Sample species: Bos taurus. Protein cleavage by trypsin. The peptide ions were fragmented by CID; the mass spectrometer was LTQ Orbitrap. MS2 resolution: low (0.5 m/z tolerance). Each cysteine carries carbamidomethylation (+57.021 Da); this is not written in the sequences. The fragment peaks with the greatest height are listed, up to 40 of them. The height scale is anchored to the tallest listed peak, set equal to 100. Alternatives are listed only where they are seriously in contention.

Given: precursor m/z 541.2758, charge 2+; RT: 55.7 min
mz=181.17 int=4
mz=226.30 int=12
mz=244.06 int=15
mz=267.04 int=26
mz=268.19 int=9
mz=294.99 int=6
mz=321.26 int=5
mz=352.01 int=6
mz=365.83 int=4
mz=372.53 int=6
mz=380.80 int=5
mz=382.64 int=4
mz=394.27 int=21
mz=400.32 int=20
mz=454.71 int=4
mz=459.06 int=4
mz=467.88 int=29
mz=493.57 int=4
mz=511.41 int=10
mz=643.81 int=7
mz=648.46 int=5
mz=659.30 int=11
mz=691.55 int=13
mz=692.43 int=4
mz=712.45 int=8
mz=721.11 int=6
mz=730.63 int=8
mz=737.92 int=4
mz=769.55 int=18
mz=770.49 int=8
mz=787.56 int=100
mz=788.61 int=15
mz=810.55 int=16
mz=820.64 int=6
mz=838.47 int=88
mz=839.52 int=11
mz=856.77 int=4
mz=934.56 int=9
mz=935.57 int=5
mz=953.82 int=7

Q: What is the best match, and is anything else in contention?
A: FFGSDRGAPK, probability 0.99

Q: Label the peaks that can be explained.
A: {"787.56": "y8", "838.47": "b8", "467.88": "y9^2", "267.04": "a2", "394.27": "y8^2", "769.55": "y8-H2O", "810.55": "a8", "244.06": "y2", "788.61": "y8+i", "226.30": "y2-H2O", "839.52": "b8+i", "511.41": "y5-NH3", "934.56": "y9", "770.49": "y8-H2O+i", "730.63": "y7", "712.45": "y7-H2O", "820.64": "b8-H2O", "372.53": "y4", "365.83": "y7^2"}

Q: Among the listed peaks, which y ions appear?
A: y2, y4, y7, y8 and y9.

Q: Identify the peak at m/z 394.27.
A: m/z 394.27: y8^2, the last 8 residues (GSDRGAPK), charge 2+.